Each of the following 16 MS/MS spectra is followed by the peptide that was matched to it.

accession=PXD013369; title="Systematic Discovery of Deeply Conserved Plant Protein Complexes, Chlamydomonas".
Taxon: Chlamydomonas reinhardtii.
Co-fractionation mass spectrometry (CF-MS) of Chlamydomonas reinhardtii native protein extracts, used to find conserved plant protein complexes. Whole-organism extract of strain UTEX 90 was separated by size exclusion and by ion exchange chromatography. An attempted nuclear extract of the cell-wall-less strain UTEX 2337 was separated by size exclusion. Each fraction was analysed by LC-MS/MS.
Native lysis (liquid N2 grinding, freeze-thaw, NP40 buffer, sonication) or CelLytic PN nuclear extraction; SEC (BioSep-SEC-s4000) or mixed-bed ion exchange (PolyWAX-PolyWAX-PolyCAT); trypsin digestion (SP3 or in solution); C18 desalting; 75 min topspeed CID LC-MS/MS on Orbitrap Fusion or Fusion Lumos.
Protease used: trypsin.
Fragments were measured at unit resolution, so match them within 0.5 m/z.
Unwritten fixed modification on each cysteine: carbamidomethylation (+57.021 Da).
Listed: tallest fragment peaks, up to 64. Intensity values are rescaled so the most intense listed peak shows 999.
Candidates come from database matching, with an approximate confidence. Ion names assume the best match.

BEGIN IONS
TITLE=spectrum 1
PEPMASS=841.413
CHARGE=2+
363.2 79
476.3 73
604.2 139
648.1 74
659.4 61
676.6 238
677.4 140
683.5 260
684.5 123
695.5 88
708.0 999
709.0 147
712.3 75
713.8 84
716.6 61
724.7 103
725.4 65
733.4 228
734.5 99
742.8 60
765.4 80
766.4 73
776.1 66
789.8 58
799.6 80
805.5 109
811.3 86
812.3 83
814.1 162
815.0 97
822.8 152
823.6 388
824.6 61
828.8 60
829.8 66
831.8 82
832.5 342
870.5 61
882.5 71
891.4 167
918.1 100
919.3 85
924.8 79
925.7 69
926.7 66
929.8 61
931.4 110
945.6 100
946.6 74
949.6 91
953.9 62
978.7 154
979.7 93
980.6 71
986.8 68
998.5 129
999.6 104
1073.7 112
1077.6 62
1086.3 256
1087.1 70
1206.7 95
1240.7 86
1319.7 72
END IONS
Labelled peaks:
  363.2 y(3)
  476.3 y(4)
  695.5 y(12)++
  733.4 y(6)
  734.5 y(6) 13C
  931.4 b(8)-H2O
  945.6 y(8)
  946.6 y(8) 13C
  949.6 b(8)
  1073.7 y(9)
  1206.7 b(10)
  1319.7 b(11)
Candidates, best first: {"EYTSQQIVEQLGMR": "99%"}
PTMs: none; Stretches of unproven order: E1-Y2, T3-Q5, I7-V8, E9-Q10, G12-R14

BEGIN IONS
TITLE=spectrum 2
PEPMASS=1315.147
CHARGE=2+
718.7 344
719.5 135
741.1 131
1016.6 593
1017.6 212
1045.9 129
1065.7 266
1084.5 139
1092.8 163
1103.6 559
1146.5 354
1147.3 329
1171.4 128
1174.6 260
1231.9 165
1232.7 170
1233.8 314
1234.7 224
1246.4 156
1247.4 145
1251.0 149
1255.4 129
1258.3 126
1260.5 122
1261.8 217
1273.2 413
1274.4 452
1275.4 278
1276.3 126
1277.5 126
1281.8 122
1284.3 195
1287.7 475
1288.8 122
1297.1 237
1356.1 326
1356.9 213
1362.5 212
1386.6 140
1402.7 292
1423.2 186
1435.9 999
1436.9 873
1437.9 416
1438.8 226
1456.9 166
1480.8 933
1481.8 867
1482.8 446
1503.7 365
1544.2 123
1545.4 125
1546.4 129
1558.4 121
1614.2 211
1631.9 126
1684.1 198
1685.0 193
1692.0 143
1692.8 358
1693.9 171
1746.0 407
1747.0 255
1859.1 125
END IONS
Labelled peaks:
  1016.6 y(8)
  1017.6 y(8) 13C
  1065.7 y(19)++
  1103.6 y(9)
  1174.6 y(10)
  1251.0 y(23)++
  1287.7 y(11)
  1288.8 y(11) 13C
  1402.7 y(12)
  1503.7 y(13)
  1631.9 y(14)
  1746.0 y(15)
  1747.0 y(15) 13C
  1859.1 y(16)
Candidates, best first: {"EALADVTAINKTDLASPETQEQER": "90%"}
PTMs: none; Stretches of unproven order: A2-D5, V6-A8, P17-R24

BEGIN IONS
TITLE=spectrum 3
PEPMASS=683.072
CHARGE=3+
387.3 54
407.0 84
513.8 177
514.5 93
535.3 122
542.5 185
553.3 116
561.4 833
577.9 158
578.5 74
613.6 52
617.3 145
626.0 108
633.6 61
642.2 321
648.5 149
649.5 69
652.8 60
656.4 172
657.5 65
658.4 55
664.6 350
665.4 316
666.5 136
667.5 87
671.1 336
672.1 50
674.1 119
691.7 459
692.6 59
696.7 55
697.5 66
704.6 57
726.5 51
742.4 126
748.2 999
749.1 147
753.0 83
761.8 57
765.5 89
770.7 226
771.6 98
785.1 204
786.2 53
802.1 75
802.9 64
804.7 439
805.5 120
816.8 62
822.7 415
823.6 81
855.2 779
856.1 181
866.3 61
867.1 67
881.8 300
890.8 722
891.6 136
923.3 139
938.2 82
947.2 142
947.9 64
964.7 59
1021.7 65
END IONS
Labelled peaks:
  387.3 y(3)
  407.0 y(7)++
  513.8 y(9)++
  535.3 b(6)-H2O
  542.5 y(10)++
  553.3 b(6)
  577.9 y(11)++
  642.2 y(12)++
  648.5 b(7)-H2O
  649.5 b(7)-H2O 13C
  656.4 y(6)
  657.5 y(6) 13C
  691.7 y(13)++
  696.7 b(14)++
  748.2 y(14)++
  765.5 b(8)
  804.7 y(15)++
  855.2 y(16)++
  890.8 y(17)++
  947.2 y(18)++
  964.7 b(10)
  1021.7 b(11)
Candidates, best first: {"GPIATLLVQAGTLRPGDIVR": "99%"}
PTMs: none; Stretches of unproven order: G1-P2, T12-L13, P15-D17, I18-R20

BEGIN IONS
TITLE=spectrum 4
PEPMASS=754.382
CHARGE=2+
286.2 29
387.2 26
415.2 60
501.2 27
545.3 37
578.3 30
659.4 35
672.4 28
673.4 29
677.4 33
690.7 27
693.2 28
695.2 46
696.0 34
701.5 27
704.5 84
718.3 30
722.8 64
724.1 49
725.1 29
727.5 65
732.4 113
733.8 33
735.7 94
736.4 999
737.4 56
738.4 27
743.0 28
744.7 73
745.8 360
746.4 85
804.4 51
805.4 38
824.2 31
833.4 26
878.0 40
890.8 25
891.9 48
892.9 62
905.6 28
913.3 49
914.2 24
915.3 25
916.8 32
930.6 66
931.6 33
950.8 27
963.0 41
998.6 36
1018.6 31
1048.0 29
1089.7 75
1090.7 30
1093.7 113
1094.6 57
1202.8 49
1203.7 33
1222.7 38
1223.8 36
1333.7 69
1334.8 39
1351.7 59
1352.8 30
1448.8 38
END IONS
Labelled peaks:
  286.2 b(2)
  387.2 a(3)
  415.2 b(3)
  578.3 b(4)
  704.5 y(6)
  745.8 prec-H2O++
  804.4 b(6)
  905.6 b(7)
  930.6 y(8)
  931.6 y(8) 13C
  1018.6 b(8)
  1089.7 b(9)
  1090.7 b(9) 13C
  1093.7 y(9)
  1094.6 y(9) 13C
  1202.8 b(10)
  1203.7 b(10) 13C
  1222.7 y(10)
  1223.8 y(10) 13C
  1351.7 y(11)
  1352.8 y(11) 13C
Candidates, best first: {"REEYPETLALMR": "99%"}
PTMs: none; Stretches of unproven order: P5-E6, M11-R12

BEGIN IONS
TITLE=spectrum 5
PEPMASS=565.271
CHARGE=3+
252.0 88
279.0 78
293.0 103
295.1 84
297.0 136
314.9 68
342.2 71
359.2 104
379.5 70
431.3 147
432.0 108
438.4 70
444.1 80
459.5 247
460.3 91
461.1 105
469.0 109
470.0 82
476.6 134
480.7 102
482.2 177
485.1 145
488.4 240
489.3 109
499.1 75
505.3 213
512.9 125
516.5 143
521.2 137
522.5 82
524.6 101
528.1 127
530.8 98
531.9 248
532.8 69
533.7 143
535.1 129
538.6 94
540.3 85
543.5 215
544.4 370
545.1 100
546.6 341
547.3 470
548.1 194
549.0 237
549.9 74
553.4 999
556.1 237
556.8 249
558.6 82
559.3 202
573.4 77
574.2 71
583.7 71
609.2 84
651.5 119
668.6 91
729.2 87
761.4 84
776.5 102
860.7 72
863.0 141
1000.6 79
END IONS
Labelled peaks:
  359.2 y(3)
  438.4 y(4)-H2O
  543.5 y(5)
  544.4 b(7)
  559.3 prec-H2O+++
  668.6 b(16)++
  776.5 y(17)++
Candidates, best first: {"AASGADASSSTSASSPALR": "90%"}
PTMs: none; Stretches of unproven order: S3-A7, S8-S14, S15-P16, A17-R19

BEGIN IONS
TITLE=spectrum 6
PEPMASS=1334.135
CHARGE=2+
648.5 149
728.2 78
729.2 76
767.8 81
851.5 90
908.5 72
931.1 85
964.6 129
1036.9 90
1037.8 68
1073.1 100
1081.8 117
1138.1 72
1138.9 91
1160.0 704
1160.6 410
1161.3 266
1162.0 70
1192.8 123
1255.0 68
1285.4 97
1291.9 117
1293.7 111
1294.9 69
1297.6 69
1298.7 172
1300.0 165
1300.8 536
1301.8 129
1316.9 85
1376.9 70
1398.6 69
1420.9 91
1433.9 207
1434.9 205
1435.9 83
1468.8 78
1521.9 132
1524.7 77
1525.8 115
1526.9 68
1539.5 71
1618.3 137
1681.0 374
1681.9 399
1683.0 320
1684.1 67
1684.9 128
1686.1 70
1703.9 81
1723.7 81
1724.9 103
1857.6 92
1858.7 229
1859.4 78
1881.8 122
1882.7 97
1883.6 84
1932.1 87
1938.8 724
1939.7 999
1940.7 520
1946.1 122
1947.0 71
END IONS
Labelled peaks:
  851.5 y(7)
  964.6 y(8)
  1081.8 y(18)++
  1192.8 y(10)
  1291.9 y(11)
  1376.9 b(11)
  1420.9 y(12)
  1521.9 y(13)
  1684.9 y(14)
  1686.1 y(14) 13C
  1703.9 b(14)
Candidates, best first: {"NIYDSFDKYTEVEVLNGQNQYK": "90%"}
PTMs: none; Stretches of unproven order: N1-D4, S5-K8, E13-V14, N16-K22

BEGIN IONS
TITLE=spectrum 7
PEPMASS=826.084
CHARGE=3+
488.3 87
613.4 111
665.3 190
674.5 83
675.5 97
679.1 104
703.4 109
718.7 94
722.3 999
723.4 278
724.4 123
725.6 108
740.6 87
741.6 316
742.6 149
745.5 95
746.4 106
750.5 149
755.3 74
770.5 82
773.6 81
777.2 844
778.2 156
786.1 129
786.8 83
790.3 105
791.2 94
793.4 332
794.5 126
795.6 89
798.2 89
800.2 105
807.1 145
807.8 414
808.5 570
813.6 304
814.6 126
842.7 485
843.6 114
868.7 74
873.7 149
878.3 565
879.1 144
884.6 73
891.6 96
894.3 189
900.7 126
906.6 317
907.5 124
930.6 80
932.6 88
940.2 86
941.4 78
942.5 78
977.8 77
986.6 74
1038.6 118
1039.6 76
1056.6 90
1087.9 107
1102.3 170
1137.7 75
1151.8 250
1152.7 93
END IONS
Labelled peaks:
  488.3 y(4)-NH3
  613.4 b(6)
  665.3 y(5)
  722.3 y(6)
  723.4 y(6) 13C
  741.6 b(14)-H2O++
  750.5 b(14)++
  777.2 b(15)-H2O++
  786.1 b(15)++
  793.4 y(7)
  794.5 y(7) 13C
  813.6 b(8)
  814.6 b(8) 13C
  842.7 b(16)++
  878.3 b(17)++
  906.6 y(8) or b(18)++
  932.6 y(17)++
  941.4 b(9)
  986.6 b(19)++
  1102.3 b(21)++
  1137.7 y(21)-H2O++
  1151.8 b(22)++
Candidates, best first: {"ALSDLLEAQCLALTALAGCCAVR": "90%"}
PTMs: only the fixed ones; Stretches of unproven order: A1-L6, E7-A8, C10-T14, C20-A21

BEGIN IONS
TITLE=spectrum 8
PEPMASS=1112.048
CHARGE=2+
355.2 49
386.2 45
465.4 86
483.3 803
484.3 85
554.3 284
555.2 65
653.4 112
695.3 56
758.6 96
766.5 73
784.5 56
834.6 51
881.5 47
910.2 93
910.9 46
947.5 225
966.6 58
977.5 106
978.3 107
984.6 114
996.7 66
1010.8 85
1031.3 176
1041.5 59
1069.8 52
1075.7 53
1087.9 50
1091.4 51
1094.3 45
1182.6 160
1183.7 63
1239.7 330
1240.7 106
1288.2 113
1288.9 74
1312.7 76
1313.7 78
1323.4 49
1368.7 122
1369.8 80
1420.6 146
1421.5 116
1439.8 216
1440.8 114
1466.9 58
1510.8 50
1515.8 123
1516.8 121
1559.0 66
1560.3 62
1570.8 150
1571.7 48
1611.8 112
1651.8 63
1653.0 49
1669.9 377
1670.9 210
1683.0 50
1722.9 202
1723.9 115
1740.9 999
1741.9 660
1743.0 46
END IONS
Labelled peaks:
  386.2 y(4)
  465.4 y(5)-H2O
  483.3 y(5)
  484.3 y(5) 13C
  554.3 y(6)
  555.2 y(6) 13C
  653.4 y(7)
  695.3 b(9)-H2O
  766.5 b(10)-H2O
  784.5 b(10)
  881.5 y(9)
  966.6 b(12)-H2O
  984.6 b(12)
  996.7 y(10)
  1010.8 y(23)-H2O++
  1041.5 b(13)
  1182.6 y(12)
  1183.7 y(12) 13C
  1239.7 y(13)
  1240.7 y(13) 13C
  1368.7 y(14)
  1369.8 y(14) 13C
  1439.8 y(15)
  1440.8 y(15) 13C
  1510.8 y(16)
  1570.8 b(18)
  1571.7 b(18) 13C
  1611.8 y(17)
  1651.8 b(19)-H2O
  1653.0 b(19)-H2O 13C
  1669.9 b(19)
  1670.9 b(19) 13C
  1683.0 y(18)
  1722.9 b(20)-H2O
  1740.9 b(20)
  1741.9 b(20) 13C
Candidates, best first: {"GQAAAAAATAAEGGEDEVVAPPAAK": "99%"}
PTMs: none; Stretches of unproven order: G1-A7, G14-E15, E17-V18, P22-K25

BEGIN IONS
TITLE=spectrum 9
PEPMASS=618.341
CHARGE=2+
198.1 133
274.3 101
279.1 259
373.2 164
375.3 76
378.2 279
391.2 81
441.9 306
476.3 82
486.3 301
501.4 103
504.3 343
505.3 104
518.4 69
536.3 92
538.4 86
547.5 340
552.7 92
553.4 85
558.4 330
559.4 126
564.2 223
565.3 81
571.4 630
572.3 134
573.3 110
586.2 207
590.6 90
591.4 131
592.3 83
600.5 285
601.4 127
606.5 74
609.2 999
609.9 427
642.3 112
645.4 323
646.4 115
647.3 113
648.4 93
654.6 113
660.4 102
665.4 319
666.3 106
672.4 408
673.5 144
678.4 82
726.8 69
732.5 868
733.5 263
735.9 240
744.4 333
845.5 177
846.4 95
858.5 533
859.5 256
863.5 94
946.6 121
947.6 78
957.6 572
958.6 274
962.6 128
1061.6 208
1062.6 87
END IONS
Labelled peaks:
  274.3 y(2)
  373.2 b(4)-H2O or y(3)
  391.2 b(4)
  476.3 a(5)
  486.3 b(5)-H2O
  501.4 y(4)
  504.3 b(5)
  505.3 b(5) 13C
  547.5 y(10)++
  558.4 y(5)
  559.4 y(5) 13C
  591.4 b(6)
  609.2 prec-H2O++
  645.4 y(6)
  646.4 y(6) 13C
  660.4 b(7)-H2O
  678.4 b(7)
  732.5 y(7)
  733.5 y(7) 13C
  845.5 y(8)
  863.5 b(9)
  946.6 y(9)
  947.6 y(9) 13C
  962.6 b(10)
  1061.6 b(11)
  1062.6 b(11) 13C
Candidates, best first: {"AAFTLSSGQVVR": "99%"}
PTMs: none; Stretches of unproven order: none

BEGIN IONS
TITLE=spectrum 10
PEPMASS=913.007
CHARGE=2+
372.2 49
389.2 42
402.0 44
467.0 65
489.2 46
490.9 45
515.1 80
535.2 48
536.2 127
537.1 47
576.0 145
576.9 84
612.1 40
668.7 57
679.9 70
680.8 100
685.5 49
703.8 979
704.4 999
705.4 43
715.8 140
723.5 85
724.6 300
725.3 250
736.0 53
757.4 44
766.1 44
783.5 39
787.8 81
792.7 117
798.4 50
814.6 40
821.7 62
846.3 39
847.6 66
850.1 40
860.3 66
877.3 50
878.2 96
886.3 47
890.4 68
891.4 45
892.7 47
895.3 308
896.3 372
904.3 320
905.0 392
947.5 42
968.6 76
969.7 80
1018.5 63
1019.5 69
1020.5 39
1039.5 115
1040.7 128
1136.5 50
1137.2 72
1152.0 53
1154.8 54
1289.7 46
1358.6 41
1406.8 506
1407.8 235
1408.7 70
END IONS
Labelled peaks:
  489.2 y(4)
  515.1 a(5)
  685.5 y(6)
  736.0 y(14)++
  792.7 y(15)++
  814.6 y(7)
  904.3 prec-H2O++
  905.0 prec-NH3++
  968.6 y(9)
  1039.5 y(10)
  1154.8 y(11)
Candidates, best first: {"QLLSTQDAGPEPVTLKK": "90%"}
PTMs: none; Stretches of unproven order: Q1-L2, S4-Q6, G9-P10, P12-V13, T14-K17

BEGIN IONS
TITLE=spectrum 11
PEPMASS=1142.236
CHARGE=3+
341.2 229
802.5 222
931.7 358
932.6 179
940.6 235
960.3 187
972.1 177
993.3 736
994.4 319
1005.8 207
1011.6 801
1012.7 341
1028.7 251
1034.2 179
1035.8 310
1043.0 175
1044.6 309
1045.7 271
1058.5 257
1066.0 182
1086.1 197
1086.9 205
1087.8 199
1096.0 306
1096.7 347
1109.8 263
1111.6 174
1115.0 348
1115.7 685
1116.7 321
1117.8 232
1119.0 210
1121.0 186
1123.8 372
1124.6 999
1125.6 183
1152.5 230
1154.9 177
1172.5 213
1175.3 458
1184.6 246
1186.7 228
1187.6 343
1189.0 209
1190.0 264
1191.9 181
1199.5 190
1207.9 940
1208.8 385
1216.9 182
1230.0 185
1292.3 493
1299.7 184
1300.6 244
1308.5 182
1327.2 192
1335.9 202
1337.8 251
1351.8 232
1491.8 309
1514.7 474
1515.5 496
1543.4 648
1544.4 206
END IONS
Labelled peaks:
  341.2 y(3)
  802.5 y(7)
  931.7 y(8)
  932.6 y(8) 13C
  940.6 b(10)
  1011.6 b(11)
  1012.7 b(11) 13C
  1044.6 y(9)
  1109.8 y(20)++
  1115.7 y(10)
  1116.7 y(10) 13C
  1186.7 y(11)
  1207.9 y(22)++
  1299.7 y(12)
  1300.6 y(25)++
  1335.9 b(14)
  1491.8 b(16)
  1514.7 b(29)++
Candidates, best first: {"LAALAEEQGGAPVQGVEFNDELAALEEQFGPPK": "90%"}
PTMs: none; Stretches of unproven order: L1-Q8, P12-V13, G15-V16, E17-E21, E27-F29, P31-K33

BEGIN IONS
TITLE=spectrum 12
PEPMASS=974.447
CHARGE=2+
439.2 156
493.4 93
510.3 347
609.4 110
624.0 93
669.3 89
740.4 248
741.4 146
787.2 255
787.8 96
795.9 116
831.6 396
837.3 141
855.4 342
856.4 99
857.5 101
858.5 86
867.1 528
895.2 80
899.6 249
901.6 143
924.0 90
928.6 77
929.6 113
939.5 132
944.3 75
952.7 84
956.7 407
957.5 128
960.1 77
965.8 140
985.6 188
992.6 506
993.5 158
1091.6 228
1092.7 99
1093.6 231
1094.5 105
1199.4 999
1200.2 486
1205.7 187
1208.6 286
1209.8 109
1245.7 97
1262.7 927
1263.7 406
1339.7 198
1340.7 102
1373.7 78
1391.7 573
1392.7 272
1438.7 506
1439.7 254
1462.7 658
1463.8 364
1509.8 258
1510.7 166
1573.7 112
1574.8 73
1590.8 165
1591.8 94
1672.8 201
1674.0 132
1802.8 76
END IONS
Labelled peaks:
  439.2 y(3)
  493.4 y(4)-NH3
  510.3 y(4)
  609.4 y(5)
  669.3 b(7)-NH3
  740.4 y(6)
  741.4 y(6) 13C
  795.9 y(14)++
  831.6 y(15)++
  855.4 y(7)
  856.4 y(7) 13C
  857.5 b(9)
  867.1 y(16)++
  901.6 b(17)++
  924.0 y(17)++
  928.6 a(10)
  939.5 b(10)-NH3
  956.7 b(10)
  965.8 prec-H2O++
  992.6 y(8)
  993.5 y(8) 13C
  1091.6 y(9)
  1092.7 y(9) 13C
  1093.6 b(11)
  1094.5 b(11) 13C
  1205.7 y(10)
  1208.6 b(12)
  1209.8 b(12) 13C
  1245.7 y(11)-NH3
  1262.7 y(11)
  1263.7 y(11) 13C
  1339.7 b(13)
  1340.7 b(13) 13C
  1373.7 y(12)-H2O
  1391.7 y(12)
  1392.7 y(12) 13C
  1438.7 b(14)
  1439.7 b(14) 13C
  1462.7 y(13)
  1463.8 y(13) 13C
  1509.8 b(15)
  1510.7 b(15) 13C
  1573.7 y(14)-NH3
  1574.8 y(14)-NH3 13C
  1590.8 y(14)
  1591.8 y(14) 13C
  1672.8 b(16)
  1674.0 b(16) 13C
Candidates, best first: {"TNAAQAEGNVHDMVAYEK": "99%"}
PTMs: none; Stretches of unproven order: none

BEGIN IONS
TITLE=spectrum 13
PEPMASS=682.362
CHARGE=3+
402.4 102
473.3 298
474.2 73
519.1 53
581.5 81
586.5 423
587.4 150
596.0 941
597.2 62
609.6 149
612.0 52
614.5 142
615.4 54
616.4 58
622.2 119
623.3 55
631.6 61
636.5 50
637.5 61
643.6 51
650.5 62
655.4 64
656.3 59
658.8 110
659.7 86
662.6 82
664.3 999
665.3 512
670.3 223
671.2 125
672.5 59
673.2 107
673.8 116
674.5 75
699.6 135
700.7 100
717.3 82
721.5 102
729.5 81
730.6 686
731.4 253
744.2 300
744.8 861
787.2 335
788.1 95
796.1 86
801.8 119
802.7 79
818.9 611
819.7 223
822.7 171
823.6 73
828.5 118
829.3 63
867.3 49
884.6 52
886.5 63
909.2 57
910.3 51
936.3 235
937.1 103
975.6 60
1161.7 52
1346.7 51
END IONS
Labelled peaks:
  402.4 y(3)
  473.3 y(4)
  474.2 y(4) 13C
  581.5 b(12)++
  586.5 y(5)
  587.4 y(5) 13C
  609.6 y(11)++
  616.4 b(7)
  658.8 y(12)++
  673.8 b(14)++
  699.6 y(6)
  721.5 b(15)-H2O++
  729.5 b(8)
  730.6 b(15)++
  787.2 b(16)++
  822.7 b(17)++
  828.5 b(9)
  884.6 y(8)
  886.5 b(18)++
  936.3 b(19)++
  975.6 b(10)
  1161.7 b(12)
  1346.7 b(14)
Candidates, best first: {"VSGGLDSLVM(+15.99)GEGQILAQVR": "90%"}
PTMs: oxidation on M10; Stretches of unproven order: V1-S7, G11-E12, G13-Q14

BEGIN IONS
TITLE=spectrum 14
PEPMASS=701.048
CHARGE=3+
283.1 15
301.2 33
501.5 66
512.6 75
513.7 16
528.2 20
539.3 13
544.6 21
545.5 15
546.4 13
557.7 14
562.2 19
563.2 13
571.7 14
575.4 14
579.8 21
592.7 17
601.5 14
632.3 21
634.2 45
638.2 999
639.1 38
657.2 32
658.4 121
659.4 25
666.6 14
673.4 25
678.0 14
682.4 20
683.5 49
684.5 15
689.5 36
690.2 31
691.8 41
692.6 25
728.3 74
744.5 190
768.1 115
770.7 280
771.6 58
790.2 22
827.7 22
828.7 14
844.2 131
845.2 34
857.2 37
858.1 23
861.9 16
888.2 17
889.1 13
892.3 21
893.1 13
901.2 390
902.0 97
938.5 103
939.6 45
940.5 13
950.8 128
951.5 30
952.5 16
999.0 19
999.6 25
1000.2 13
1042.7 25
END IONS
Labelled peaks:
  301.2 b(3)
  501.5 y(10)++
  770.7 y(15)++
  844.2 y(16)++
  901.2 y(17)++
  950.8 y(18)++
Candidates, best first: {"NSVNFPQTVLPPKPGHVGGR": "90%"}
PTMs: none; Stretches of unproven order: N1-S2, P6-L10, P11-R20

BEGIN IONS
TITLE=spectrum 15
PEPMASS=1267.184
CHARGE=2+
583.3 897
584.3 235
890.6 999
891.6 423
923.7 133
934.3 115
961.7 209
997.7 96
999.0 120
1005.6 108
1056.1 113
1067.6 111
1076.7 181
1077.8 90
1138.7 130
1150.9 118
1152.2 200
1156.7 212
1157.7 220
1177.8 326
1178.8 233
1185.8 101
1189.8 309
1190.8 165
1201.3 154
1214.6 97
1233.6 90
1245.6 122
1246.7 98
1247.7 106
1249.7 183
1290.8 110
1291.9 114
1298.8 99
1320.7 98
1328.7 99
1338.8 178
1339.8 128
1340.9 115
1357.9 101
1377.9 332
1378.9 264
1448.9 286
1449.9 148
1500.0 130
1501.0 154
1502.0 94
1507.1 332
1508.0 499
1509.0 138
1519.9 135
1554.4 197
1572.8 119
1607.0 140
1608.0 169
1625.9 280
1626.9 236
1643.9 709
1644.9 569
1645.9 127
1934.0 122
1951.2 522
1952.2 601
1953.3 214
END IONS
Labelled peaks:
  583.3 y(5)
  584.3 y(5) 13C
  890.6 y(8)
  891.6 y(8) 13C
  961.7 y(9)
  997.7 b(9)-NH3
  1067.6 b(10)-H2O
  1076.7 y(10)
  1077.8 y(10) 13C
  1138.7 b(11)-H2O
  1156.7 b(11)
  1177.8 y(11)
  1178.8 y(11) 13C
  1290.8 y(12)
  1338.8 b(13)-H2O
  1377.9 y(13)
  1378.9 y(13) 13C
  1448.9 y(14)
  1449.9 y(14) 13C
  1519.9 y(15)
  1572.8 b(15)
  1607.0 y(16)
  1608.0 y(16) 13C
  1625.9 b(16)-H2O
  1643.9 b(16)
  1644.9 b(16) 13C
  1951.2 b(19)
  1952.2 b(19) 13C
Candidates, best first: {"VSWLAEQLSAASLTDAPPIPPELK": "90%"}
PTMs: none; Stretches of unproven order: V1-L8, P17-I19, P20-K24

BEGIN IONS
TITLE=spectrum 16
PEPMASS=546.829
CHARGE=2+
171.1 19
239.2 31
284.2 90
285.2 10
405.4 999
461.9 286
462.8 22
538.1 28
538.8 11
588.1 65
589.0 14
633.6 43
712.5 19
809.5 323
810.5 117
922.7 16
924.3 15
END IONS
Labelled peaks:
  171.1 b(2)
  284.2 b(3)
  405.4 y(7)++
  461.9 y(8)++
  538.1 prec-H2O++
  712.5 y(6)
  809.5 y(7)
  810.5 y(7) 13C
Candidates, best first: {"AVLPPQLQAR": "90%"}
PTMs: none; Stretches of unproven order: A1-V2, P5-R10